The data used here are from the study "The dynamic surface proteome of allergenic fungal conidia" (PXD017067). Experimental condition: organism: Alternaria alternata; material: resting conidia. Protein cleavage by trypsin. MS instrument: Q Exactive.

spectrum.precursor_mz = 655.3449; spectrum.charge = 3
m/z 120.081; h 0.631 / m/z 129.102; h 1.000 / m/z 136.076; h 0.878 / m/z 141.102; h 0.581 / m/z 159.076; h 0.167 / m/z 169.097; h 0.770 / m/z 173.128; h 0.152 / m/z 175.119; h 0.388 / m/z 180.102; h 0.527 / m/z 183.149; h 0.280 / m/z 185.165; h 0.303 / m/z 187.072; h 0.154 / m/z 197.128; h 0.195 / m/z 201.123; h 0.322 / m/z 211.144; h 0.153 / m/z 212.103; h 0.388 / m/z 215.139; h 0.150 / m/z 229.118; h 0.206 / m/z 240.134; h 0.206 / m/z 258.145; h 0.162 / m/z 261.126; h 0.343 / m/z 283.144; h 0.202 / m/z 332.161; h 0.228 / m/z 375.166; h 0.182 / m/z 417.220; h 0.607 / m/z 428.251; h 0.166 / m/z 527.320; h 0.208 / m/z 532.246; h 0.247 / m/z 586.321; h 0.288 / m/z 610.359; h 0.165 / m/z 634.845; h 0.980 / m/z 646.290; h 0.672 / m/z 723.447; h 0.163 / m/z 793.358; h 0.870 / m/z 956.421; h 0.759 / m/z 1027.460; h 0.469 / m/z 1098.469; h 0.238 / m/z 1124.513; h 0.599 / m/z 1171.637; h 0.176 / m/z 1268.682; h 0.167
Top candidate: VEKAVITVPAYFNDNQR, probability 0.99
Intensity explained: 61%
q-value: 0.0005
Residues whose order the peaks leave open: V1-E2, K3-A4, I6-V8, N15-Q16
Annotation: 120.08 -> immonium F, 136.08 -> immonium Y, 141.10 -> int(PA-CO), 169.10 -> int(PA), 175.12 -> y1, 197.13 -> int(VP), 201.12 -> a2, 215.14 -> int(IT), 229.12 -> b2, 240.13 -> int(EK-H2O), 258.15 -> int(EK), 332.16 -> int(PAY), 417.22 -> y3, 428.25 -> b4, 527.32 -> b5, 532.25 -> y4, 646.29 -> y5, 793.36 -> y6, 956.42 -> y7, 1027.46 -> y8, 1124.51 -> y9